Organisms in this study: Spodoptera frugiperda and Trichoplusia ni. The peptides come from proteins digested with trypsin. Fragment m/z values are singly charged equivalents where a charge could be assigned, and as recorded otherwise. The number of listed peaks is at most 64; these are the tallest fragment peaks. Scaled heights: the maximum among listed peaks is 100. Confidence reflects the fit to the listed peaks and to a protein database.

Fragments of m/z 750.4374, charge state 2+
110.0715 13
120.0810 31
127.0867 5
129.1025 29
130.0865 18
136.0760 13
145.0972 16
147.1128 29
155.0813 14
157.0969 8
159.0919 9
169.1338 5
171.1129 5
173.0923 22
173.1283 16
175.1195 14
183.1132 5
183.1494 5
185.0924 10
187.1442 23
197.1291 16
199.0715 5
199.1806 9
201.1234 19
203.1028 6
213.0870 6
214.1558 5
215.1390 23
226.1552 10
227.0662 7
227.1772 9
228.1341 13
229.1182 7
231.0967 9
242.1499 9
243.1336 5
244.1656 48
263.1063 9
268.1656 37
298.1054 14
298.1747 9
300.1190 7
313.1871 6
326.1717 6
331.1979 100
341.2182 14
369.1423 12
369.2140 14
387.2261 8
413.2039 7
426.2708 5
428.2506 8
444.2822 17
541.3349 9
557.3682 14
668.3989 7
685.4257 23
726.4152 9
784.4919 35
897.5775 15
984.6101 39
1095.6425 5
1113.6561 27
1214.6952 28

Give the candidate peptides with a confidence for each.
ATLTESLVQILSPK (confident, 99%)

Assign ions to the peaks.
y1-H2O at 129.1025; y1-NH3 at 130.0865; a2 at 145.0972; y1 at 147.1128; b2-H2O at 155.0813; internal-SP-CO at 157.0969; b2 at 173.0923; internal-SL-CO at 173.1283; internal-SL-H2O at 183.1132; internal-SP at 185.0924; internal-TL-CO at 187.1442; internal-TL-H2O at 197.1291; internal-IL-CO at 199.1806; internal-SL at 201.1234; internal-TE-CO at 203.1028; internal-TE-H2O at 213.0870; internal-QI-CO at 214.1558; internal-TL at 215.1390; y2-H2O at 226.1552; internal-IL at 227.1772; internal-VQ at 228.1341; internal-TE at 231.0967; internal-QI at 242.1499; y2 at 244.1656; b3-H2O at 268.1656; internal-LSP at 298.1747; y3-H2O at 313.1871; y3 at 331.1979; internal-LVQ at 341.2182; b4-H2O at 369.2140; b4 at 387.2261; y4-H2O at 426.2708; internal-SLVQ at 428.2506; y4 at 444.2822; y5 at 557.3682; y6-NH3 at 668.3989; y6 at 685.4257; y7 at 784.4919; y8 at 897.5775; y9 at 984.6101; y10-H2O at 1095.6425; y10 at 1113.6561; y11 at 1214.6952

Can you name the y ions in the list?
y1, y2, y3, y4, y5, y6, y7, y8, y9, y10 and y11.

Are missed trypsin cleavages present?
The peptide contains none.